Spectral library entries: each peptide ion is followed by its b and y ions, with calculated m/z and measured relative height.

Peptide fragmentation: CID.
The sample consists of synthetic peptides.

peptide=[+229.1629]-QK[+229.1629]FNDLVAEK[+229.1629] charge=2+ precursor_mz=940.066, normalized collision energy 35
[1091.625:100] b5;
[788.508:92] y5;
[862.555:49] b3;
[1503.857:36] b9;
[1303.777:34] b7;
[576.355:32] y3;
[376.276:29] y1;
[1374.815:20] b8;
[1204.709:19] b6;
[761.456:17] y9^2;
[505.318:16] y2;
[1521.904:16] y9;
[715.487:15] b2;
[1164.646:14] y8;
[1017.578:12] y7;
[675.424:11] y4;
[546.316:10] b5^2;
[976.598:10] b4;
[687.911:8] b8^2;
[602.858:6] b6^2;
[903.535:6] y6;
[358.229:5] b1;
[652.392:5] b7^2;
[752.432:4] b9^2

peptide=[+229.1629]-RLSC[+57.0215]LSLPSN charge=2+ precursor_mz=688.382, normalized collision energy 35
[1059.618:100] b7;
[530.313:58] b7^2;
[622.355:44] b9^2;
[317.146:39] y3;
[473.771:30] b6^2;
[578.839:22] b8^2;
[946.534:16] b6;
[859.502:10] b5;
[430.230:7] y4;
[630.346:5] y6;
[220.093:4] y2;
[586.387:4] b3;
[386.271:3] b1;
[499.355:3] b2;
[746.418:1] b4;
[877.408:1] y8;
[1243.703:1] b9

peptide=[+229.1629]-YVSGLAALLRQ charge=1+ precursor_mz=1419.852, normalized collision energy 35
[891.514:100] b7;
[1004.598:77] b8;
[1273.783:70] b10;
[820.477:66] b6;
[1117.682:47] b9;
[749.440:46] b5;
[636.355:27] b4;
[579.334:13] b3;
[492.302:12] b2;
[841.525:5] y8;
[928.557:4] y9;
[1027.626:4] y10;
[671.420:2] y6;
[529.346:1] y4;
[600.383:1] y5;
[784.504:1] y7

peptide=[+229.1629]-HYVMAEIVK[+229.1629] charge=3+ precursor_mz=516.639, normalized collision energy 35
[480.744:100] b6^2;
[537.286:73] b7^2;
[586.820:71] b8^2;
[475.344:70] y2;
[376.276:58] y1;
[588.428:18] y3;
[416.223:14] b5^2;
[380.704:7] b4^2;
[460.278:7] y6^2;
[629.361:6] b3;
[960.481:5] b6;
[394.758:4] y5^2;
[717.471:4] y4;
[294.718:3] y3^2;
[760.401:3] b4;
[238.176:2] y2^2;
[315.184:2] b3^2;
[359.239:2] y4^2;
[509.812:2] y7^2;
[788.508:2] y5;
[831.438:2] b5;
[919.548:2] y6;
[367.229:1] b1;
[530.292:1] b2;
[591.344:1] y8^2

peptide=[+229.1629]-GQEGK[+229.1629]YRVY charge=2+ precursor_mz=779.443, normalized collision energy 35
[639.372:100] b7^2;
[1014.593:80] y6;
[688.906:76] b8^2;
[544.293:59] b3;
[507.800:24] y6^2;
[415.250:17] b2;
[600.314:15] y4;
[958.572:12] b5;
[1143.636:12] y7;
[561.321:10] b6^2;
[287.192:7] b1;
[479.290:7] y5^2;
[601.314:7] b4;
[636.351:7] y8^2;
[957.572:7] y5;
[1121.635:7] b6;
[1271.695:7] y8;
[437.251:5] y3;
[572.322:5] y7^2

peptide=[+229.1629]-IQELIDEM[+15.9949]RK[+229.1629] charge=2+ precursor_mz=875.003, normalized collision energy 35
[941.551:100] b6;
[808.455:54] y4;
[1070.593:29] b7;
[376.276:21] y1;
[600.355:19] b3;
[679.412:19] y3;
[826.524:17] b5;
[713.440:13] b4;
[1373.730:10] b9;
[343.254:9] b1;
[471.313:8] b2;
[923.482:8] y5;
[1149.650:8] y7;
[1278.693:5] y8;
[532.377:4] y2;
[687.368:4] b9^2;
[703.879:4] y9^2;
[1036.566:4] y6;
[1406.751:4] y9;
[575.329:2] y7^2

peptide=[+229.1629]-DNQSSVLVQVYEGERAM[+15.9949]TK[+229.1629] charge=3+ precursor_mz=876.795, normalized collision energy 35
[967.495:100] b15^2;
[345.197:40] b1;
[860.431:40] b6;
[973.515:40] b7;
[1072.584:20] b8

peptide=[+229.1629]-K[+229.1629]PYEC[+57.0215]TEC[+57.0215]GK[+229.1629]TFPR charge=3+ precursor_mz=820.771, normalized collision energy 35
[937.442:100] y13^2;
[587.428:43] b1;
[742.863:34] y10^2;
[547.803:32] y7^2;
[1143.597:23] b13^2;
[1094.598:20] y7;
[792.384:15] b9^2;
[684.481:14] b2;
[971.013:11] b10^2;
[976.587:11] b4;
[763.873:10] b8^2;
[1021.536:10] b11^2;
[1366.708:10] b7;
[1873.877:10] y13;
[488.797:8] b4^2;
[807.384:8] y11^2;
[662.848:6] y9^2;
[1484.719:6] y10;
[568.812:5] b5^2;
[619.336:5] b6^2;
[934.567:5] y6;
[272.172:4] y2;
[419.240:4] y3;
[520.288:4] y4;
[612.324:4] y8^2;
[1223.640:4] y8;
[1324.688:4] y9;
[424.276:3] b3^2;
[467.787:3] y6^2;
[847.544:3] b3;
[888.916:3] y12^2;
[1136.617:3] b5;
[294.218:1] b1^2;
[439.276:1] y5^2;
[877.546:1] y5;
[1237.665:1] b6

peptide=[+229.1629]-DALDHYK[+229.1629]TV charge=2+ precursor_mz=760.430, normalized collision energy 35
[644.345:100] b4;
[876.514:85] y5;
[651.366:26] b7^2;
[739.455:17] y4;
[576.392:14] y3;
[991.541:14] y6;
[345.197:13] b1;
[1175.662:12] y8;
[529.318:10] b3;
[701.890:10] b8^2;
[416.234:9] b2;
[781.404:9] b5;
[944.468:7] b6;
[1104.625:6] y7;
[588.335:4] y8^2

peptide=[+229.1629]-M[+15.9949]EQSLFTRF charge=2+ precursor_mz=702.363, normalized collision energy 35
[619.824:100] b8^2;
[898.478:67] y7;
[770.420:50] y6;
[834.423:33] b5;
[1027.521:33] y8;
[506.248:17] b2;
[570.303:17] y4;
[981.491:17] b6

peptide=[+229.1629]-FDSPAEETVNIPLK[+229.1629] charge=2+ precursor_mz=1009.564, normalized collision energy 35
[586.413:100] y3;
[492.266:52] b2;
[1432.716:51] b11;
[1319.632:32] b10;
[376.276:26] y1;
[1526.863:23] y12;
[876.430:22] b6;
[813.540:20] y5;
[912.608:17] y6;
[699.497:14] y4;
[579.298:12] b3;
[1142.698:12] y8;
[1205.589:12] b9;
[377.239:10] b1;
[1439.831:10] y11;
[1642.853:10] b13;
[1106.520:9] b8;
[747.387:7] b5;
[489.360:5] y2;
[1271.741:5] y9;
[1641.890:5] y13;
[720.419:3] y11^2;
[821.448:3] y13^2;
[1013.656:3] y7;
[1342.778:3] y10;
[571.853:2] y8^2;
[676.350:2] b4;
[636.374:1] y9^2;
[1529.769:1] b12

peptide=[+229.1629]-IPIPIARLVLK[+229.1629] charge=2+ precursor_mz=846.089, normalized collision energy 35
[1348.924:100] y10;
[674.966:35] y10^2;
[343.254:29] b1;
[1138.787:21] y8;
[553.391:8] b3;
[376.276:7] y1;
[569.897:5] y8^2;
[1315.903:5] b10;
[489.360:4] y2;
[658.455:4] b10^2;
[701.512:4] y4;
[440.307:3] b2;
[1202.819:3] b9;
[588.428:2] y3;
[601.913:2] b9^2;
[763.528:2] b5;
[928.651:2] y6;
[1251.871:2] y9;
[552.379:1] b8^2;
[626.439:1] y9^2;
[857.613:1] y5;
[990.666:1] b7;
[1103.750:1] b8

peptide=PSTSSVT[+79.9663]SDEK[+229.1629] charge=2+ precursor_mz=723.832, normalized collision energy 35
[675.305:100] y10^2;
[707.377:13] y4;
[620.345:5] y3;
[376.276:4] y1;
[505.318:4] y2;
[888.391:4] y5;
[559.272:3] b6;
[537.750:2] y7^2;
[631.789:2] y9^2;
[942.345:2] b9;
[373.172:1] b4;
[1071.388:1] b10;
[1074.492:1] y7;
[1161.524:1] y8